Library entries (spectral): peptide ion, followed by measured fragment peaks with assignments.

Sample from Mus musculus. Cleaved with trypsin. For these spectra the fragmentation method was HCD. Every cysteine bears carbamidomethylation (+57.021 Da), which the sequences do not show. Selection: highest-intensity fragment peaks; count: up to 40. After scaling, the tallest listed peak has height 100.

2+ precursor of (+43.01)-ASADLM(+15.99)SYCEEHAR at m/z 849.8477
<p m="113.419" h="7"/>
<p m="115.051" h="8"/> (b1)
<p m="159.076" h="7"/> (SA internal)
<p m="202.082" h="7"/> (b2)
<p m="212.128" h="8"/>
<p m="217.104" h="7"/>
<p m="225.864" h="21"/>
<p m="246.156" h="12"/> (y2)
<p m="248.161" h="7"/>
<p m="274.103" h="42"/> (SAD internal)
<p m="277.154" h="8"/>
<p m="301.138" h="11"/>
<p m="345.142" h="24"/>
<p m="383.215" h="11"/> (y3)
<p m="388.146" h="43"/> (b4)
<p m="445.203" h="8"/>
<p m="457.201" h="12"/>
<p m="460.240" h="64"/>
<p m="501.231" h="10"/> (b5)
<p m="512.261" h="9"/> (y4)
<p m="529.235" h="10"/>
<p m="573.327" h="9"/>
<p m="615.273" h="7"/>
<p m="749.302" h="7"/> (y12++)
<p m="801.331" h="44"/> (y6)
<p m="964.393" h="33"/> (y7)
<p m="1033.417" h="8"/> (y8-H2O)
<p m="1051.424" h="100"/> (y8)
<p m="1134.464" h="44"/> (y9-CH4SO)
<p m="1198.462" h="32"/> (y9)
<p m="1247.546" h="24"/> (y10-CH4SO)
<p m="1311.553" h="8"/> (y10)
<p m="1362.576" h="10"/> (y11-CH4SO)
Reliability: probable, 85%